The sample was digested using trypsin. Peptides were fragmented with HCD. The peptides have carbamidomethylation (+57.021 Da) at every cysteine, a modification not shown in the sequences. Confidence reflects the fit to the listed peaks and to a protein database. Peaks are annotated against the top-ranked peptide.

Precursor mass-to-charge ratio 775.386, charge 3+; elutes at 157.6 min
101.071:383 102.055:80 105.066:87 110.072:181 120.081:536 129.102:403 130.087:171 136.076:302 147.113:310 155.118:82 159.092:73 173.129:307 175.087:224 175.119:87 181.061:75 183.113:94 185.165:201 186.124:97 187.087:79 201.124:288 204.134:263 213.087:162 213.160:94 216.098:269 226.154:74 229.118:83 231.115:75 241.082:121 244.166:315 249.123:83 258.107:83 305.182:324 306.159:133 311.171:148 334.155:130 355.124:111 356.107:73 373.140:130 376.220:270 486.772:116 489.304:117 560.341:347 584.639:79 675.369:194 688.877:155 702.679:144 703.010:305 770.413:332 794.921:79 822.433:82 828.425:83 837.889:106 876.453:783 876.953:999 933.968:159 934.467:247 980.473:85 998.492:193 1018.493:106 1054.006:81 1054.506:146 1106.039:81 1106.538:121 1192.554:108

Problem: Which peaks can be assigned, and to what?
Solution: 101.071 [immonium Q], 102.055 [immonium E], 120.081 [immonium F], 129.102 [y1-H2O], 130.087 [y1-NH3], 136.076 [immonium Y], 147.113 [y1], 173.129 [a2], 183.113 [b2-H2O], 186.124 [y2-H2O], 201.124 [b2], 204.134 [y2], 213.087 [internal DP], 216.098 [internal SQ], 229.118 [internal DL], 258.107 [internal QE], 305.182 [y3], 311.171 [b3-H2O], 376.220 [y4], 489.304 [y5], 560.341 [y6], 675.369 [y7], 688.877 [y13²⁺], 770.413 [y14²⁺], 822.433 [y8], 876.453 [y16²⁺], 876.953 [y16²⁺ M+1], 933.968 [y17²⁺], 934.467 [y17²⁺ M+1], 998.492 [y18²⁺], 1054.006 [y19-NH3²⁺], 1054.506 [y19-NH3²⁺ M+1], 1106.039 [y20²⁺], 1106.538 [y20²⁺ M+1]

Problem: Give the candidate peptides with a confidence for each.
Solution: LSQEDPDYGIRDLFN(+0.98)AIATGK
Confidence: almost certain

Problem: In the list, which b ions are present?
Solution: b2.